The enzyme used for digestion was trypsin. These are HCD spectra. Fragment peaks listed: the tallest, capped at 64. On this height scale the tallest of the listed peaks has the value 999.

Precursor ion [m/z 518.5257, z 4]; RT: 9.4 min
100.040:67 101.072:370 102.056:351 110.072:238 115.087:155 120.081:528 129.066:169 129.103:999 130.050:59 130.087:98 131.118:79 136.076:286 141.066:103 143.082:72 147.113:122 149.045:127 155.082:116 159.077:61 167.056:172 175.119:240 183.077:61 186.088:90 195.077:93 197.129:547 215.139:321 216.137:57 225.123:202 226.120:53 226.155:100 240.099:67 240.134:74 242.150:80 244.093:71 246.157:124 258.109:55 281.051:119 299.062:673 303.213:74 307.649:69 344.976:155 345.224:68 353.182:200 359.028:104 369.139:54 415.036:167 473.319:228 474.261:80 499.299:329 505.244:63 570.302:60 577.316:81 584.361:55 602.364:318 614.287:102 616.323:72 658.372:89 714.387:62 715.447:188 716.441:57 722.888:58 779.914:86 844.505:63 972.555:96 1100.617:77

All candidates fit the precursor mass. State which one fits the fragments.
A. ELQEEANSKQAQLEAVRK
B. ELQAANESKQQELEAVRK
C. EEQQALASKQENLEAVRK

Result: B, ELQAANESKQQELEAVRK.

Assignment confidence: 99%
Interpreted peaks: y1 147.11, y2 303.21, y4 473.32, y5 602.36, y6 715.45, y8 972.56, y9 1100.62, y11++ 658.37, y12++ 722.89, y13++ 779.91, y1-H2O 129.10, y1-NH3 130.09, y5-H2O 584.36, y12-NH3++ 714.39, b2-H2O 225.12, b3-H2O 353.18, a1 102.06, a2 215.14, imm Q 101.07